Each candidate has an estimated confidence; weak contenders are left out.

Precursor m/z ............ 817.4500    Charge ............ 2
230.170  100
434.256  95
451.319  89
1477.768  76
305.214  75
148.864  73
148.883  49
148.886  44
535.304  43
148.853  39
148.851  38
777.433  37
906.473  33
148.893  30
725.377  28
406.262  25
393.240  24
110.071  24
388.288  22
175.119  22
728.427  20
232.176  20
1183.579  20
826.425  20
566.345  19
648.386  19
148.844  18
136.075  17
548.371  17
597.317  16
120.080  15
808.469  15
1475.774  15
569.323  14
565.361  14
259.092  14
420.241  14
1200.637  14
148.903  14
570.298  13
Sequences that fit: {"(tmtpro)-ETLEEYNK(tmtpro)": 0.99}
PTMs: a TMTpro tag on the N-terminus and a TMTpro tag on K8 | Molecular formula: C60[13C]14H118N12[15N]4O24 | Theoretical neutral mass: 1632.8856 Da | Precursor error: -0.1 ppm | Intensity explained: 39% | Precursor neutral mass: 1632.885 Da | Order taken from the database: none
Labelled peaks: 136.075: Imm-Y | 305.214: tag ion | 406.262: a1 | 434.256: b1 | 451.319: y1 | 535.304: b2 | 565.361: y2 | 648.386: b3 | 728.427: y3 | 777.433: b4 | 906.473: b5 | 1183.579: b7 | 1200.637: y7

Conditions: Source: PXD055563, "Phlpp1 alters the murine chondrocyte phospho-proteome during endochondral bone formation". Sample origin: Mus musculus. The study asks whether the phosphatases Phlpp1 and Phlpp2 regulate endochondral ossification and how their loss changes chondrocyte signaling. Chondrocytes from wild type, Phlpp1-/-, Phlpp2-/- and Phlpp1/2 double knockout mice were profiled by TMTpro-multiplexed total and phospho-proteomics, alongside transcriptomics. Recorded for this sample: material: chondrocytes; extract: total protein (unenriched); fraction: 05. The proteins were cleaved with trypsin. Spectra from Orbitrap Fusion Lumos.